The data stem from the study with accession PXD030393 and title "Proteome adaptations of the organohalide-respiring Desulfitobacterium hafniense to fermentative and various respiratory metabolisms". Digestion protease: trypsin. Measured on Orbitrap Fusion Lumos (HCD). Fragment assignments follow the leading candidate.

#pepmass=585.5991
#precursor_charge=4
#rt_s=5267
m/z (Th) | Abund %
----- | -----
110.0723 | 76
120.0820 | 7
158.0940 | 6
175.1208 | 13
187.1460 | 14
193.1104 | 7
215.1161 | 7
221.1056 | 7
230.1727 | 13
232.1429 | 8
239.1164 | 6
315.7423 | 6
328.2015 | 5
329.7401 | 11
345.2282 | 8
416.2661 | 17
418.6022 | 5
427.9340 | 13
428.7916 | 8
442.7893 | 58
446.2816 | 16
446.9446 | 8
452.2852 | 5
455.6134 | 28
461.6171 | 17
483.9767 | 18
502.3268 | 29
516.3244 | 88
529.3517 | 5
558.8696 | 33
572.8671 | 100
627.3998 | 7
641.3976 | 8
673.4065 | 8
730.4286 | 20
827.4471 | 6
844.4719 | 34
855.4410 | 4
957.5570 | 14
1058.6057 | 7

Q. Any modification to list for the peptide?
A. Yes, the peptide bears a TMT 6/10/11-plex tag on the N-terminus and a TMT 6/10/11-plex tag on K2.

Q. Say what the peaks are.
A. 175.1208 y1 | 232.1429 y2 | 345.2282 y3 | 416.2661 y4 | 529.3517 y5 | 673.4065 y7 | 730.4286 y8 | 844.4719 y9 | 957.5570 y10 | 1058.6057 y11 | 329.7401 b2++ | 442.7893 b4++ | 516.3244 b5++ | 572.8671 b6++ | 641.3976 b7++ | 427.9340 b7+++ | 461.6171 b8+++ | 158.0940 y1-NH3 | 215.1161 y2-NH3 | 328.2015 y3-NH3 | 827.4471 y9-NH3 | 221.1056 int(HT-H2O) | 239.1164 int(HT) | 110.0723 imm(H) | 120.0820 imm(F) | 230.1727 intact tag

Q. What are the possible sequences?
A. (tmt)-AK(tmt)PEFLHTLNGSGLAIGR
Match confidence: confident, 99%

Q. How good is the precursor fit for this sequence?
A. By calculation the m/z is 585.5955, which means an error of +6.2 ppm.

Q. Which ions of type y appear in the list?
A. y1, y2, y3, y4, y5, y7, y8, y9, y10 and y11.

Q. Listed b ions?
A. b2, b4, b5, b6, b7 and b8.